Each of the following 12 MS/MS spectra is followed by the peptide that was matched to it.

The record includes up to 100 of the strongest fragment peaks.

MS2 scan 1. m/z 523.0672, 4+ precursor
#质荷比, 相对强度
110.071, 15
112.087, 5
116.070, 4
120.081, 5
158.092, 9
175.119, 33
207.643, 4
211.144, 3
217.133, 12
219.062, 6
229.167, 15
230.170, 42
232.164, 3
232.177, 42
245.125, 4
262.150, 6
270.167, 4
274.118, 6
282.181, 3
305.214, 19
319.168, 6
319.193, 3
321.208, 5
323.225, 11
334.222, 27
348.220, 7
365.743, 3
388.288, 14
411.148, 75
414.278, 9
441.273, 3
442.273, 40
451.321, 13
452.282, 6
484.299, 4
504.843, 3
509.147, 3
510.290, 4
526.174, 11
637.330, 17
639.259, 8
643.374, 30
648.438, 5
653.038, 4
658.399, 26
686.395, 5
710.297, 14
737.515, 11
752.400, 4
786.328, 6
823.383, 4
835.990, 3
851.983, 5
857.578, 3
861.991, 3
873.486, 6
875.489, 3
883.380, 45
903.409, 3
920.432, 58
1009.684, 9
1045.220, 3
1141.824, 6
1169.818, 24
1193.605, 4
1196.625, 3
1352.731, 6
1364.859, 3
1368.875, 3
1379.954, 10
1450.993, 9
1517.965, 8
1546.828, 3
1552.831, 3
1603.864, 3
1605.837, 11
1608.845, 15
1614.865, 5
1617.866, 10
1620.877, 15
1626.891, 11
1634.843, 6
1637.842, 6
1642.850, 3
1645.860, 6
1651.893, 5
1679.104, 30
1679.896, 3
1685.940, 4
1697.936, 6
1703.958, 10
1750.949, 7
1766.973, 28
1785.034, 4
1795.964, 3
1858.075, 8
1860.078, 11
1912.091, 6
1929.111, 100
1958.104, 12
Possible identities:
1) [+304.2071]-K[+304.2071]K[+304.2071]PLALDC[+45.9877]SR | 90%
Protein: Unconventional myosin-VIIb (Myo7b, Q99MZ6)
Explained peaks:
  175.119 y1 +R
  262.150 y2 +S
  411.148 y3 +C[+45.9877]
  526.174 y4 +D
  639.259 y5 +L
  710.297 y6 +A
  823.383 y7 +L
  920.432 y8 +P
  1352.731 y9 +K[+304.2071]
  737.515 b1 +[+304.2071]-K[+304.2071]
  1169.818 b2 +K[+304.2071]
  1379.954 b4 +PL
  1450.993 b5 +A
  1679.104 b7 +LD
  158.092 y1-NH3
  245.125 y2-NH3
  509.147 y4-NH3
  903.409 y8-NH3
  1141.824 a2
  282.181 internal PLA
  510.290 internal PLALD
  112.087 imm. R-NH3
  305.214 whole tag

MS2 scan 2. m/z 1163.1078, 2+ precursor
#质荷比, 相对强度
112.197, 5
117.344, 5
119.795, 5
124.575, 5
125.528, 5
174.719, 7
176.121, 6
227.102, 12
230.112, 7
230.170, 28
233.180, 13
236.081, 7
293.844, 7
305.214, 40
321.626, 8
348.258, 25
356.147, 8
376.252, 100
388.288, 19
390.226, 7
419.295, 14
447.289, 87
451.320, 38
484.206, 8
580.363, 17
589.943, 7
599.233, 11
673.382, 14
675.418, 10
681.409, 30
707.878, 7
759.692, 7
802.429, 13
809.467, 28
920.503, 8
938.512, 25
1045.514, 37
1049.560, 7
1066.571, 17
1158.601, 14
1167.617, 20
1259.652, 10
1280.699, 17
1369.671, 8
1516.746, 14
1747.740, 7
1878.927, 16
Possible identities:
1) (+304.21)-AAPEEQDLTQEQTEK(+304.21) | 99%
Explained intensity: 78%; Bonds covered: 12 of 14; Protein: FAS-associated factor 2 (Faf2, Q3TDN2)
Explained peaks:
  451.320 y1 +K(+304.21)
  580.363 y2 +E
  681.409 y3 +T
  809.467 y4 +Q
  938.512 y5 +E
  1066.571 y6 +Q
  1167.617 y7 +T
  1280.699 y8 +L
  1878.927 y13
  376.252 b1 +(+304.21)-A
  447.289 b2 +A
  673.382 b4 +PE
  802.429 b5 +E
  1045.514 b7 +QD
  1158.601 b8 +L
  1259.652 b9 +T
  1516.746 b11 +QE
  920.503 y5-H2O
  348.258 a1
  419.295 a2
  227.102 internal PE
  230.112 internal TQ
  356.147 internal PEE
  484.206 internal PEEQ
  599.233 internal PEEQD
  305.214 whole tag

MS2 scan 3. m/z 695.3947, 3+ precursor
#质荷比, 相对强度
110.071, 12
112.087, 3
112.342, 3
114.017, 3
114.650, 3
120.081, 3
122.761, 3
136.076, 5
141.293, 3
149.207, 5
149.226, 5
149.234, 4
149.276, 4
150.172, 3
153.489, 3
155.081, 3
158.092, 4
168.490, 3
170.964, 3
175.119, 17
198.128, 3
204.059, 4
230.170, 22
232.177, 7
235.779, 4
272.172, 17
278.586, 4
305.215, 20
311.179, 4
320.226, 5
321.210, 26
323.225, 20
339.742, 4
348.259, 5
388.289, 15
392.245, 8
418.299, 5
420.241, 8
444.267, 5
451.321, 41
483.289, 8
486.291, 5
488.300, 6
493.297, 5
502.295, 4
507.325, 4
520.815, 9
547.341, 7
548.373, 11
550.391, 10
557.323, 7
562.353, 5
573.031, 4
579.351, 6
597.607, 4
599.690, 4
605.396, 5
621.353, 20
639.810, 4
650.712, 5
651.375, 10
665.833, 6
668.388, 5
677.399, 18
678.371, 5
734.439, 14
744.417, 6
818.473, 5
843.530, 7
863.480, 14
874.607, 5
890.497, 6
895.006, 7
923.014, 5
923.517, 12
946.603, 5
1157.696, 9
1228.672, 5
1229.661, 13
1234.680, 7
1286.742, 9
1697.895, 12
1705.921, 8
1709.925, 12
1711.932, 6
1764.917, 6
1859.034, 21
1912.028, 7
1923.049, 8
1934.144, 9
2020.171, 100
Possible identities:
1) (+304.21)-STQLEM(+15.99)QLEK(+304.21)PR | 90%
Explained intensity: 18%; Bonds covered: 8 of 11; Protein: CDK-activating kinase assembly factor MAT1 (Mnat1, P51949)
Explained peaks:
  175.119 y1 +R
  272.172 y2 +P
  946.603 y5 +LEK(+304.21)
  392.245 b1 +(+304.21)-S
  493.297 b2 +T
  621.353 b3 +Q
  734.439 b4 +L
  863.480 b5 +E
  158.092 y1-NH3
  1157.696 y7-CH4SO
  1286.742 y8-CH4SO
  112.087 imm. R-NH3
  305.215 whole tag

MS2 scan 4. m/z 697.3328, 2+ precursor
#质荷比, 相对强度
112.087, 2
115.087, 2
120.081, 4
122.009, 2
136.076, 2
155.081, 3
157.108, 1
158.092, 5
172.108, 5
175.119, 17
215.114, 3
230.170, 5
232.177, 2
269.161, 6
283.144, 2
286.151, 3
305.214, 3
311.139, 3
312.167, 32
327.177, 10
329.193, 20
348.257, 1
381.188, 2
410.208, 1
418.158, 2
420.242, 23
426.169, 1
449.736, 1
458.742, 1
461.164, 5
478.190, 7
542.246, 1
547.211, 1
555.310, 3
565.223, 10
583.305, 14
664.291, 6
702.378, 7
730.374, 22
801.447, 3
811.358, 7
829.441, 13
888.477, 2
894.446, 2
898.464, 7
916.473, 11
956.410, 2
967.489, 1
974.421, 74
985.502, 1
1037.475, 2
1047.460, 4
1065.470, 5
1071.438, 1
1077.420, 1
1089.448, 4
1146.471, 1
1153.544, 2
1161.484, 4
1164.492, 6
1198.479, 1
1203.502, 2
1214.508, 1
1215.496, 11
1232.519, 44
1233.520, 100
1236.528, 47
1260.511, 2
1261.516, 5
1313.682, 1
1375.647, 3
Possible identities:
1) [+304.2071]-DYFVSC[+45.9877]PGR | 90%
Explained peaks:
  175.119 y1 +R
  329.193 y3 +PG
  478.190 y4 +C[+45.9877]
  565.223 y5 +S
  664.291 y6 +V
  811.358 y7 +F
  974.421 y8 +Y
  420.242 b1 +[+304.2071]-D
  583.305 b2 +Y
  730.374 b3 +F
  829.441 b4 +V
  916.473 b5 +S
  1065.470 b6 +C[+45.9877]
  157.108 y1-H2O
  158.092 y1-NH3
  215.114 y2-NH3
  312.167 y3-NH3
  461.164 y4-NH3
  547.211 y5-H2O
  956.410 y8-H2O
  898.464 b5-H2O
  1047.460 b6-H2O
  555.310 a2
  702.378 a3
  801.447 a4
  888.477 a5
  1037.475 a6
  155.081 internal PG
  283.144 internal YF-CO
  311.139 internal YF
  410.208 internal YFV
  112.087 imm. R-NH3
  120.081 imm. F
  136.076 imm. Y
  305.214 whole tag

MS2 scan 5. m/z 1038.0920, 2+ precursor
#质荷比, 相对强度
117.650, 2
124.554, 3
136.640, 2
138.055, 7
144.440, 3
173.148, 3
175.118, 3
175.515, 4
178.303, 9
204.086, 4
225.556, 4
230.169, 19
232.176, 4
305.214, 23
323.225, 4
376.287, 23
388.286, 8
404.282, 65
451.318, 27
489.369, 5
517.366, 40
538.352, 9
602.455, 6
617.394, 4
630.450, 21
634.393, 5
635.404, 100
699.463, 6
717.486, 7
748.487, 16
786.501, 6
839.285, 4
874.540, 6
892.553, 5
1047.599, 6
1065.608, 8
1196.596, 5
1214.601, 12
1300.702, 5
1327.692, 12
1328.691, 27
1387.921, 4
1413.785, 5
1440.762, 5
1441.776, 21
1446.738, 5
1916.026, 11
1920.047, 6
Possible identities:
1) [+304.2071]-VILSSSSSC[+45.9877]LLPSK[+304.2071] | 90%
Protein: Lambda-crystallin homolog (Cryl1, Q99KP3)
Explained peaks:
  451.318 y1 +K[+304.2071]
  538.352 y2 +S
  635.404 y3 +P
  748.487 y4 +L
  404.282 b1 +[+304.2071]-V
  517.366 b2 +I
  630.450 b3 +L
  717.486 b4 +S
  1065.608 b8
  1214.601 b9 +C[+45.9877]
  1327.692 b10 +L
  1440.762 b11 +L
  617.394 y3-H2O
  786.501 b5-H2O
  1047.599 b8-H2O
  1196.596 b9-H2O
  376.287 a1
  489.369 a2
  602.455 a3
  305.214 whole tag

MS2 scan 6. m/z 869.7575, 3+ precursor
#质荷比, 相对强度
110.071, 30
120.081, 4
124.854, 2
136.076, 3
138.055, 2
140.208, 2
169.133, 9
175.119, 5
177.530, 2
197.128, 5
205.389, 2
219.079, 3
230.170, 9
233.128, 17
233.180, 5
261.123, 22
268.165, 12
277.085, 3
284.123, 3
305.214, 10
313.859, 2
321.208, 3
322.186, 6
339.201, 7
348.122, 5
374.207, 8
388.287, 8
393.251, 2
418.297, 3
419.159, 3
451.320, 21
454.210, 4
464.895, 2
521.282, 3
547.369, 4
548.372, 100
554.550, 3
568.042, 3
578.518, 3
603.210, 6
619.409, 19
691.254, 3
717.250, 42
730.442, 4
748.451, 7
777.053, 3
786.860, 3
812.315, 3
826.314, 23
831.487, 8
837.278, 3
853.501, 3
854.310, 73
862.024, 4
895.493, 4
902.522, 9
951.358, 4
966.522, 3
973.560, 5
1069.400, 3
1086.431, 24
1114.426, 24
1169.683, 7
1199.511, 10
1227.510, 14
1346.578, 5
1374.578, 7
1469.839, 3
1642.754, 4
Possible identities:
1) [+304.2071]-C[+45.9877]C[+45.9877]NHPYLFPVAAM[+15.9949]EAPK[+304.2071] | 90%
Protein: Chromodomain-helicase-DNA-binding protein 4 (Chd4, Q6PDQ2)
Explained peaks:
  451.320 y1 +K[+304.2071]
  548.372 y2 +P
  619.409 y3 +A
  748.451 y4 +E
  895.493 y5 +M[+15.9949]
  966.522 y6 +A
  454.210 b1 +[+304.2071]-C[+45.9877]
  603.210 b2 +C[+45.9877]
  717.250 b3 +N
  854.310 b4 +H
  951.358 b5 +P
  1114.426 b6 +Y
  1227.510 b7 +L
  1374.578 b8 +F
  730.442 y4-H2O
  831.487 y5-CH4SO
  902.522 y6-CH4SO
  973.560 y7-CH4SO
  1169.683 y9-CH4SO
  837.278 b4-NH3
  826.314 a4
  1086.431 a6
  1199.511 a7
  1346.578 a8
  169.133 internal PV-CO
  197.128 internal PV
  219.079 internal AM[+15.9949]
  233.128 internal PY-CO
  261.123 internal PY
  268.165 internal PVA
  277.085 internal M[+15.9949]E
  339.201 internal PVAA
  348.122 internal AM[+15.9949]E
  374.207 internal PYL
  419.159 internal AAM[+15.9949]E
  110.071 imm. H
  120.081 imm. F
  136.076 imm. Y
  305.214 whole tag

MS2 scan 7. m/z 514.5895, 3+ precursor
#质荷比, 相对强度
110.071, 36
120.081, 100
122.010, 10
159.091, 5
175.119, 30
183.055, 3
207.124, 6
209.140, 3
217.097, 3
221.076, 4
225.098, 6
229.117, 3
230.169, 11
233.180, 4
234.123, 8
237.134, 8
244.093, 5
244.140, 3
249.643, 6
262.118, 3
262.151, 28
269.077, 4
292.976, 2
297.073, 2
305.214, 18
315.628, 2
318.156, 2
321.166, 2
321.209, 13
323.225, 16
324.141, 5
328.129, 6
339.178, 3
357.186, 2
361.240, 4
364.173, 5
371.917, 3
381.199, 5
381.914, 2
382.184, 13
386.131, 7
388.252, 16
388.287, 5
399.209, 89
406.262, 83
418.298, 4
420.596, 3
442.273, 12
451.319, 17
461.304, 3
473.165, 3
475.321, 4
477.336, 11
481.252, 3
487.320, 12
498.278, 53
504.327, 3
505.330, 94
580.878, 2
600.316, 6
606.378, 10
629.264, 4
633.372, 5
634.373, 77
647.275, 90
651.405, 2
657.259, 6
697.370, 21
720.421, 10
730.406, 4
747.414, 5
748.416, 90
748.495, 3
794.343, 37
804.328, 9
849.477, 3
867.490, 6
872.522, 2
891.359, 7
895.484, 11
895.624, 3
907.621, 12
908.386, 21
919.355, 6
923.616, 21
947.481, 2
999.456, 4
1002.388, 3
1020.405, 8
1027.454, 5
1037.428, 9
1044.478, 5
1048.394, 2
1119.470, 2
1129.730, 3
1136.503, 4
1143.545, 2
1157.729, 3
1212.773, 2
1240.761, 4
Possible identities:
1) [+304.2071]-TVENFC[+45.9877]VHSR | 90%
Protein: Peptidylprolyl isomerase domain and WD repeat-containing protein 1 (Ppwd1, Q8CEC6)
Explained peaks:
  175.119 y1 +R
  262.151 y2 +S
  399.209 y3 +H
  498.278 y4 +V
  249.643 y4++
  647.275 y5 +C[+45.9877]
  324.141 y5++
  794.343 y6 +F
  908.386 y7 +N
  1037.428 y8 +E
  1136.503 y9 +V
  406.262 b1 +[+304.2071]-T
  505.330 b2 +V
  634.373 b3 +E
  748.416 b4 +N
  895.484 b5 +F
  1044.478 b6 +C[+45.9877]
  1143.545 b7 +V
  244.140 y2-H2O
  381.199 y3-H2O
  382.184 y3-NH3
  481.252 y4-NH3
  629.264 y5-H2O
  315.628 y5-NH3++
  891.359 y7-NH3
  1020.405 y8-NH3
  1119.470 y9-NH3
  487.320 b2-H2O
  730.406 b4-H2O
  1027.454 b6-NH3
  477.336 a2
  606.378 a3
  720.421 a4
  867.490 a5
  209.140 internal VH-CO
  225.098 internal HS
  229.117 internal VE
  234.123 internal NF-CO
  237.134 internal VH
  244.093 internal EN
  262.118 internal NF
  269.077 internal FC[+45.9877]-CO
  297.073 internal FC[+45.9877]
  386.131 internal C[+45.9877]VH
  473.165 internal C[+45.9877]VHS
  110.071 imm. H
  120.081 imm. F
  305.214 whole tag

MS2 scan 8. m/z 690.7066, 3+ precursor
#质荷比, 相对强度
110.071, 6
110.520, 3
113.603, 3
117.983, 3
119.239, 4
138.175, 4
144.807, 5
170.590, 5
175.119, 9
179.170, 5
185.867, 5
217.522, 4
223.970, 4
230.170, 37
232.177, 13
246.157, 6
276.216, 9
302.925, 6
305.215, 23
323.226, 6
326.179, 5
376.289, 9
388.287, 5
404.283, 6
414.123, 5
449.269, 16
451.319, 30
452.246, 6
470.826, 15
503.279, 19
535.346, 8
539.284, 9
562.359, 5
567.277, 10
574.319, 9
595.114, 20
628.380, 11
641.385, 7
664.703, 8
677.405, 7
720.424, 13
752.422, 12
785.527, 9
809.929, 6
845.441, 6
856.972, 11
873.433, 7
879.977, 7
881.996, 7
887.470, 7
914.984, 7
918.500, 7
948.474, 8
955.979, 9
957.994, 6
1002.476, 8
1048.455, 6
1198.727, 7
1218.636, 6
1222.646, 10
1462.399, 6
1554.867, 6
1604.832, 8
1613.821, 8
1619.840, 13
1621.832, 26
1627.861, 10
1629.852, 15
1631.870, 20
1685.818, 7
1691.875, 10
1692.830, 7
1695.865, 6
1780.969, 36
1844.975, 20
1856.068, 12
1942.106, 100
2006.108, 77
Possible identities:
1) (+304.21)-M(+15.99)DASM(+15.99)EEGK(+304.21)K(+304.21) | 90%
Explained intensity: 19%; Bonds covered: 6 of 9; Protein: Transient receptor potential cation channel subfamily M member 7 (Trpm7, Q923J1)
Explained peaks:
  451.319 y1 +K(+304.21)
  470.826 y3++ +GK(+304.21)
  535.346 y4++ +E
  1198.727 y5 +E
  752.422 y8++ +ASM(+15.99)
  809.929 y9++ +D
  452.246 b1 +(+304.21)-M(+15.99)
  567.277 b2 +D
  720.424 y8-CH4SO++
  1554.867 y9-CH4SO
  503.279 b2-CH4SO
  574.319 b3-CH4SO
  539.284 a2
  305.215 whole tag

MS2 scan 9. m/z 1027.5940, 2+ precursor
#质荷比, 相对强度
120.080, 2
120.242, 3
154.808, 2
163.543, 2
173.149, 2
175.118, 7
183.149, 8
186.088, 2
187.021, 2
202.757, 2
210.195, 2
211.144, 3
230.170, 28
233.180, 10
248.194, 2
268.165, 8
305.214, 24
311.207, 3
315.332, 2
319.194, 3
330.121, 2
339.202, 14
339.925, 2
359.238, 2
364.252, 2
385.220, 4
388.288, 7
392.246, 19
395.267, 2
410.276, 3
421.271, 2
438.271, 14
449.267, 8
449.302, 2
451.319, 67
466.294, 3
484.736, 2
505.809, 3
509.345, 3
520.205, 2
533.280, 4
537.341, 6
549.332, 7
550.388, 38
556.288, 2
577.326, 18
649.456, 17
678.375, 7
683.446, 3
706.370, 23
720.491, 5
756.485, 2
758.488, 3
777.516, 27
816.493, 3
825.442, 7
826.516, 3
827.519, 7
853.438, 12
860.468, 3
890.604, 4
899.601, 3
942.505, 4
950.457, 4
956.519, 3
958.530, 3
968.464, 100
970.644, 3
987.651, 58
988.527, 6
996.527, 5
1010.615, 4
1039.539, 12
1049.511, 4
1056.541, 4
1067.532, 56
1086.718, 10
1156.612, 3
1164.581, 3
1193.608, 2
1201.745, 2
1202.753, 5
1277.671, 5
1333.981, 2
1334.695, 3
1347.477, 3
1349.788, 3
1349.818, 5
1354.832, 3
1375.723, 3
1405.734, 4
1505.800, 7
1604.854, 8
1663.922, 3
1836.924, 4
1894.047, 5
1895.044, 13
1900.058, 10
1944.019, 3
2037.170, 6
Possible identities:
1) (+304.21)-SGQEFDVPIGAVVK(+304.21) | 99%
Explained intensity: 71%; Bonds covered: 13 of 13; Protein: Unconventional myosin-VIIa (Myo7a, P97479)
Explained peaks:
  451.319 y1 +K(+304.21)
  550.388 y2 +V
  649.456 y3 +V
  720.491 y4 +A
  777.516 y5 +G
  890.604 y6 +I
  987.651 y7 +P
  1086.718 y8 +V
  1201.745 y9 +D
  392.246 b1 +(+304.21)-S
  449.267 b2 +G
  577.326 b3 +Q
  706.370 b4 +E
  853.438 b5 +F
  968.464 b6 +D
  1067.532 b7 +V
  1164.581 b8 +P
  1277.671 b9 +I
  1334.695 b10 +G
  1405.734 b11 +A
  950.457 b6-H2O
  1049.511 b7-H2O
  364.252 a1
  421.271 a2
  549.332 a3
  678.375 a4
  825.442 a5
  1039.539 a7
  183.149 internal PI-CO
  186.088 internal GQ
  211.144 internal PI
  268.165 internal PIG
  339.202 internal PIGA
  438.271 internal PIGAV
  520.205 internal QEFD
  537.341 internal PIGAVV
  120.080 imm. F
  305.214 whole tag

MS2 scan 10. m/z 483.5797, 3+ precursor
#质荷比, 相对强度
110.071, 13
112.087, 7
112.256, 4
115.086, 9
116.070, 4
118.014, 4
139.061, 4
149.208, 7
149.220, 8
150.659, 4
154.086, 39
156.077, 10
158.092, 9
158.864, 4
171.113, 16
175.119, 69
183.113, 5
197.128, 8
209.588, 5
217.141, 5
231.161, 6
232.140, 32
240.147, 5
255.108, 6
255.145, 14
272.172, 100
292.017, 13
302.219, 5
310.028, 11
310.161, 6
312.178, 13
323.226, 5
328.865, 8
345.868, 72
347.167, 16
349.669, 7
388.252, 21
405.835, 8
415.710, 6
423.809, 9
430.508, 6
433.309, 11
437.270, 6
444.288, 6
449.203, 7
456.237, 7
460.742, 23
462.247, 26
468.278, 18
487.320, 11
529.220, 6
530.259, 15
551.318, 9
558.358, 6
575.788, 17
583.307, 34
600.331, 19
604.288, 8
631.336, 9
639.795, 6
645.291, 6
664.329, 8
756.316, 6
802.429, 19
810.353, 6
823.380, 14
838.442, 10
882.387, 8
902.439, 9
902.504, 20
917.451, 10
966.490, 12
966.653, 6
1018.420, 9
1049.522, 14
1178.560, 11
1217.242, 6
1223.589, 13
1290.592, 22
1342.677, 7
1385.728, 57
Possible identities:
1) (+304.21)-M(+15.99)VAEDDRHR | 99%
Explained intensity: 23%; Bonds covered: 6 of 8; Protein: Protein MON2 homolog (Mon2, Q80TL7)
Explained peaks:
  175.119 y1 +R
  312.178 y2 +H
  468.278 y3 +R
  583.307 y4 +D
  349.669 y5++ +D
  551.318 b2 +(+304.21)-M(+15.99)V
  158.092 y1-NH3
  810.353 y6-NH3
  487.320 b2-CH4SO
  558.358 b3-CH4SO
  802.429 b5-CH4SO
  917.451 b6-CH4SO
  462.247 prec-CH4SO+++
  110.071 imm. H
  112.087 imm. R-NH3

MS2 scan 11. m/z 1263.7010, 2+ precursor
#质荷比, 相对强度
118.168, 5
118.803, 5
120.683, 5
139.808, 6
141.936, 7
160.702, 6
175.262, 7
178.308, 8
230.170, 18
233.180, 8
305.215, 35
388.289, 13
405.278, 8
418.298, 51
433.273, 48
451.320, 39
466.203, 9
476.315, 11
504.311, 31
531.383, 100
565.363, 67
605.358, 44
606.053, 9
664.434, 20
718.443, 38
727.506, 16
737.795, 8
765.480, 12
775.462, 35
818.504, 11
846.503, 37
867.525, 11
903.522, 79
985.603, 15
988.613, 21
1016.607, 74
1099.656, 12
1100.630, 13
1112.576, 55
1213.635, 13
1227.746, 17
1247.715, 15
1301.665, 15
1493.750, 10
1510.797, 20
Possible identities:
1) [+304.2071]-QATLGAGLPISTPC[+45.9877]TTVNK[+304.2071] | 90%
Protein: Acetyl-CoA acetyltransferase, mitochondrial (Acat1, Q8QZT1)
Explained peaks:
  451.320 y1 +K[+304.2071]
  565.363 y2 +N
  664.434 y3 +V
  765.480 y4 +T
  1112.576 y7 +PC[+45.9877]T
  1213.635 y8 +T
  1510.797 y11 +PIS
  433.273 b1 +[+304.2071]-Q
  504.311 b2 +A
  605.358 b3 +T
  718.443 b4 +L
  775.462 b5 +G
  846.503 b6 +A
  903.522 b7 +G
  1016.607 b8 +L
  405.278 a1
  476.315 a2
  818.504 a6
  988.613 a8
  305.215 whole tag

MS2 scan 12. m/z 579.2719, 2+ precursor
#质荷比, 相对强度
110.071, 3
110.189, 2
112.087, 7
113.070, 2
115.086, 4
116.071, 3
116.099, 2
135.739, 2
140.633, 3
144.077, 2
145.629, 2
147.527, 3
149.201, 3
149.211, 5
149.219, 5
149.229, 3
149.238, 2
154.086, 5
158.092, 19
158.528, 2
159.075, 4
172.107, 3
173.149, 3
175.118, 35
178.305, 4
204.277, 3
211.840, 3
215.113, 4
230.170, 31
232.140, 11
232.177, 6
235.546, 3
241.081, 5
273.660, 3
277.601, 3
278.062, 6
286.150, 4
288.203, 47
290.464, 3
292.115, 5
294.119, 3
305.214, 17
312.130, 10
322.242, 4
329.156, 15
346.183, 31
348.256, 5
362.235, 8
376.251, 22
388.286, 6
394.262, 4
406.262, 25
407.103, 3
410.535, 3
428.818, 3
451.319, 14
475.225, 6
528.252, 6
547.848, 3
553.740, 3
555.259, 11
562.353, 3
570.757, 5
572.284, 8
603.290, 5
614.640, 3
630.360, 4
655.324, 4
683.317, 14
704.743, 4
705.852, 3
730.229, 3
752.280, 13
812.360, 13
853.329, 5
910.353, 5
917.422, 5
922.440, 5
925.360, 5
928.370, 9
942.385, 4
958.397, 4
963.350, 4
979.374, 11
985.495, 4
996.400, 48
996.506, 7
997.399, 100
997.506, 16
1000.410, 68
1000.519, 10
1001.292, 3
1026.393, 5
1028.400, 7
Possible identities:
1) [+304.2071]-TC[+45.9877]QENGR | 90%
Explained peaks:
  175.118 y1 +R
  232.140 y2 +G
  346.183 y3 +N
  475.225 y4 +E
  603.290 y5 +Q
  752.280 y6 +C[+45.9877]
  406.262 b1 +[+304.2071]-T
  555.259 b2 +C[+45.9877]
  683.317 b3 +Q
  812.360 b4 +E
  158.092 y1-NH3
  215.113 y2-NH3
  329.156 y3-NH3
  655.324 a3
  570.757 prec-NH3++
  407.103 internal C[+45.9877]QE
  112.087 imm. R-NH3
  305.214 whole tag

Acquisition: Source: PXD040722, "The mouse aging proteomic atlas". In terms of species, the sample is from Mus musculus. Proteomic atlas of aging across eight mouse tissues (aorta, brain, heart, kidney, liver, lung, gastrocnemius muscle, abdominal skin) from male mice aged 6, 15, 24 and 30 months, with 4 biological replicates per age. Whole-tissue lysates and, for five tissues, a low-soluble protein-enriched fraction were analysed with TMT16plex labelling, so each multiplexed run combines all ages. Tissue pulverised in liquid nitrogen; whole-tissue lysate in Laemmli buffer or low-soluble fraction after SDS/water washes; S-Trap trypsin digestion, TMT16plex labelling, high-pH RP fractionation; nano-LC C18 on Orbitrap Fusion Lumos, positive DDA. Digestion was done with trypsin. Measured on Orbitrap Fusion Lumos.